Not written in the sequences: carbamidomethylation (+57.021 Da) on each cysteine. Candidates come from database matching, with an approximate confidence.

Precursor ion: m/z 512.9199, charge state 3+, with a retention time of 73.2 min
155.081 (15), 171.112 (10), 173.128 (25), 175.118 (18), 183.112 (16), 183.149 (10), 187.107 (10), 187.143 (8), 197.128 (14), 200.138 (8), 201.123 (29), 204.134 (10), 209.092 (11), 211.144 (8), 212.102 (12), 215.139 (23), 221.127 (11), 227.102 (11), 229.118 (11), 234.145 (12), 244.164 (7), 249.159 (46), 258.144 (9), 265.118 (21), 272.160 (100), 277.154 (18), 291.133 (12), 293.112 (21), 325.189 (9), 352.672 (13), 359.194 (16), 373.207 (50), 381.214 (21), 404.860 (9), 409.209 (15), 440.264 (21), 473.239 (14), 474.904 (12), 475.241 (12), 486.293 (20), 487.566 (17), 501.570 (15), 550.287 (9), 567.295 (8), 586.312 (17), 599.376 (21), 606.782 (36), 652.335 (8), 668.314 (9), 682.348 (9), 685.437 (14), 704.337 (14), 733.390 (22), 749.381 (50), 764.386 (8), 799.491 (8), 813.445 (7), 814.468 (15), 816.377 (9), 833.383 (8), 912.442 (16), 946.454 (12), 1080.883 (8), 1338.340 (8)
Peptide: NPLHELEGEHFSK 90%
Mods: none | Monoisotopic mass: 1535.7369 Da | Mass error: +0.7 ppm | Explained intensity: 17% | Species: Aquifex aeolicus | Neutral mass: 1535.738 Da | Order not fixed by the main ion series: H4-E5, G8-H10, S12-K13
Peaks accounted for: 212.102: b2; 234.145: y2; 325.189: b3; 352.672: y6++; 381.214: y3; 404.860: y10+++; 474.904: y12+++; 475.241: y12+++ isotope; 606.782: y10++; 704.337: y6; 816.377: b7-NH3; 833.383: y7; 946.454: y8

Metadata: Sample species: Aquifex aeolicus. Experimental condition: strain: VF5; material: cells; medium: SME mineral medium with thiosulfate under H2/CO2; time: late exponential phase; extract: total protein extract (5% SDS), S-Trap digestion. Digest: trypsin. Instrument: Q Exactive (fragmentation by HCD).